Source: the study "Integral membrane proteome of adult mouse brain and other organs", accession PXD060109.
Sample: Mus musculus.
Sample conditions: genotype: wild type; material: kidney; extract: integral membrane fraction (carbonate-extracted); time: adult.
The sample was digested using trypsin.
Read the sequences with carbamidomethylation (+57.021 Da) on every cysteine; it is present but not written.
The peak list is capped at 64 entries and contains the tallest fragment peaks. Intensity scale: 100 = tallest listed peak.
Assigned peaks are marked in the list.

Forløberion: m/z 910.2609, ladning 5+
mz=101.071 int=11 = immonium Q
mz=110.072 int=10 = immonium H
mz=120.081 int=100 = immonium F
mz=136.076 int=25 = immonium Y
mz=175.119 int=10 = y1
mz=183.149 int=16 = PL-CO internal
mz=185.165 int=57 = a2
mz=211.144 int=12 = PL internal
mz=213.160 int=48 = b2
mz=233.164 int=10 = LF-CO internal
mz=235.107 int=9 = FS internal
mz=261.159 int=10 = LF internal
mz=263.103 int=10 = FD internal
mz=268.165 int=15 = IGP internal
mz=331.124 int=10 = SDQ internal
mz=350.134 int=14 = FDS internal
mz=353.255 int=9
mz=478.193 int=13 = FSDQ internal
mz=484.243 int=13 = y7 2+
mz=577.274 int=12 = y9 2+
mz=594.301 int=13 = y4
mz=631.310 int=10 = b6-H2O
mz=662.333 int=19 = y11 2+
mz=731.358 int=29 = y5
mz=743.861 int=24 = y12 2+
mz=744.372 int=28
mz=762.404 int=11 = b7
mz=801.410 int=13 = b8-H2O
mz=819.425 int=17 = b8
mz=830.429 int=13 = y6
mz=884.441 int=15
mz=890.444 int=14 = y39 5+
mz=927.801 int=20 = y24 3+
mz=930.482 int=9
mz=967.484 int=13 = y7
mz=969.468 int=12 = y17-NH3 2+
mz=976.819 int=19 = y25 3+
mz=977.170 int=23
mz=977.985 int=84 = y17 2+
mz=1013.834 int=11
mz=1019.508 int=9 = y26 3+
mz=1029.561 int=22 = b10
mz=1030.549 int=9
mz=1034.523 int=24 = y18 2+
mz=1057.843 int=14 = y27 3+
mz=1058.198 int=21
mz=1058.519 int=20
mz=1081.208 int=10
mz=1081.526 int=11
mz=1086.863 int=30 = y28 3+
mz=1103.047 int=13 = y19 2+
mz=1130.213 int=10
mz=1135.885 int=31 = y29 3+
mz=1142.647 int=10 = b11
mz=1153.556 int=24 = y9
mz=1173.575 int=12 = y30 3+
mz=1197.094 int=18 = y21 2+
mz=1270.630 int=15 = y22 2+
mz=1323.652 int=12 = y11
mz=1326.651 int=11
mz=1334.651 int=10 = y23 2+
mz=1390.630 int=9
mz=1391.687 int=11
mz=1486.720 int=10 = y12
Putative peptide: VLFDSSIGPLLFSDQFLQFSTHLPSANVYGLGEHVHQQYR [0.99]
Elemental formula: C210H308N54O60
Theoretical neutral mass: 4546.2710 Da
Precursor mass error: -0.6 ppm
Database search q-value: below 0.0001
Observed mass: 4546.268 Da
Residues the ladder does not order: F3-I7, P9-L10, S20-T21, P24-V28, G30-L31, G32-E33, Q37-Y39